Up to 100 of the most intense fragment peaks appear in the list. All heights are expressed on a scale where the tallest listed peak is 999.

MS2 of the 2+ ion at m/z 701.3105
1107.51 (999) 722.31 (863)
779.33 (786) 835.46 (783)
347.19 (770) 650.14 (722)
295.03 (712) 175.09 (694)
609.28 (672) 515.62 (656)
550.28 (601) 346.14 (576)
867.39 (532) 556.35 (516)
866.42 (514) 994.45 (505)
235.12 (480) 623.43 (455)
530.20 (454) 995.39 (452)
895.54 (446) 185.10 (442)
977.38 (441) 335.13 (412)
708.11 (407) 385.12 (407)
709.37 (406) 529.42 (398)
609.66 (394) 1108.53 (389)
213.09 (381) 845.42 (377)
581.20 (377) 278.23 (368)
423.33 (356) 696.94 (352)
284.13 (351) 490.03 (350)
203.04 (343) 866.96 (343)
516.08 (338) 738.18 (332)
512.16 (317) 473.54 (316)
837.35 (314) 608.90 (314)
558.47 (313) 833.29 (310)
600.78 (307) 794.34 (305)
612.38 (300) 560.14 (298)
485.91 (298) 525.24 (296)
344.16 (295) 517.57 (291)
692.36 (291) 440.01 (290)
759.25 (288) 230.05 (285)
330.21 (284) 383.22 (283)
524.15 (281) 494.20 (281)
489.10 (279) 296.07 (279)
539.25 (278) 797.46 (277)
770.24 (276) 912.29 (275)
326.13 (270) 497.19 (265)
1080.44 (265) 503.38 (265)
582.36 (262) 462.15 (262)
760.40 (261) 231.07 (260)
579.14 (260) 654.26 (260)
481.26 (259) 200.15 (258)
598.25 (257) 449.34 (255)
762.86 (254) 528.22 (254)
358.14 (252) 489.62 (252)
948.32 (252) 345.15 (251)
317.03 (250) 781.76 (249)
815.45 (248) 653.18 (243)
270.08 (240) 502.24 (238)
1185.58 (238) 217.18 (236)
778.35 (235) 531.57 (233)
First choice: M[+15.9949]M[+15.9949]LQSAVFDGDR
Reliability: very strong
Modified residues: oxidation on M1 and oxidation on M2; Molecular formula: C57H92N16O21S2; Calculated mass: 1400.6064 Da; Cleavages seen: 8 of 11; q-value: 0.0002; Source protein: NAD kinase (nadK, Q114P4); Protein's organism: Trichodesmium erythraeum; Neutral mass: 1400.606 Da; Stretches of unproven order: A6-V7, G10-D11
What each peak is:
1107.51,y10
779.33,y7
347.19,y3
295.03,b2
175.09,y1
609.28,y5
866.42,y8
994.45,y9
1108.53,y10 isotope
692.36,precursor-H2O++
462.15,y4

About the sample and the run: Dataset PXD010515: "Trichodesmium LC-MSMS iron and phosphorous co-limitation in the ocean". The analysed material came from Trichodesmium erythraeum IMS101. Recorded for this sample: strain: IMS101. The digesting enzyme was trypsin. The mass spectrometer used for acquisition was Orbitrap Fusion. Low-resolution MS/MS; allow 0.5 m/z on fragment masses.